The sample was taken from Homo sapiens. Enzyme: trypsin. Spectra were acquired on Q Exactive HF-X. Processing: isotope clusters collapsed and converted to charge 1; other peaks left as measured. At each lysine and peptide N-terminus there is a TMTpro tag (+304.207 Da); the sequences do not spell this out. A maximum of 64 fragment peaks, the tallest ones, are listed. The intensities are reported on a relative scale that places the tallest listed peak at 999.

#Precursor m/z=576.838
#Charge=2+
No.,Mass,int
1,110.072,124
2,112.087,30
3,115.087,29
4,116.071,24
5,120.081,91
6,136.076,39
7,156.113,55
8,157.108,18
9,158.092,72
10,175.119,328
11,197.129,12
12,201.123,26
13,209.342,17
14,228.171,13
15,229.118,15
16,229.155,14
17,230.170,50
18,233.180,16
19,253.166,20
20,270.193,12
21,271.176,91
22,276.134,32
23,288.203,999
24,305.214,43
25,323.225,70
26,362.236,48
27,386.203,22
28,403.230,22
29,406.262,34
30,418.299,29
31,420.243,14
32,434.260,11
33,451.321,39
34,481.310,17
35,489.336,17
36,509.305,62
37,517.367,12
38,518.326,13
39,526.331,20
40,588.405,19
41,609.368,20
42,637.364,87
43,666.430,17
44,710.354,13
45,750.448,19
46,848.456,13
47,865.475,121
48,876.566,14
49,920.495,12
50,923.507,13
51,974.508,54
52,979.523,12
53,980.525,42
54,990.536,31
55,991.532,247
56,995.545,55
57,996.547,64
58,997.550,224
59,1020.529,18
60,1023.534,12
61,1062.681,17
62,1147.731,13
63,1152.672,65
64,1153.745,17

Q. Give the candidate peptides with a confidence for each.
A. GFQLDLR
Est. probability: 0.98
Also possible: none in contention

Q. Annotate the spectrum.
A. 112.087 immonium R-NH3, 120.081 immonium F, 157.108 y1-H2O, 158.092 y1-NH3, 175.119 y1, 201.123 LD-CO internal, 229.118 LD internal, 270.193 y2-H2O, 271.176 y2-NH3, 276.134 FQ internal, 288.203 y2, 305.214 cleaved tag, 362.236 b1, 386.203 y3-NH3, 403.230 y3, 481.310 a2, 509.305 b2, 609.368 a3, 637.364 b3, 750.448 b4, 848.456 b5-NH3, 865.475 b5, 1152.672 parent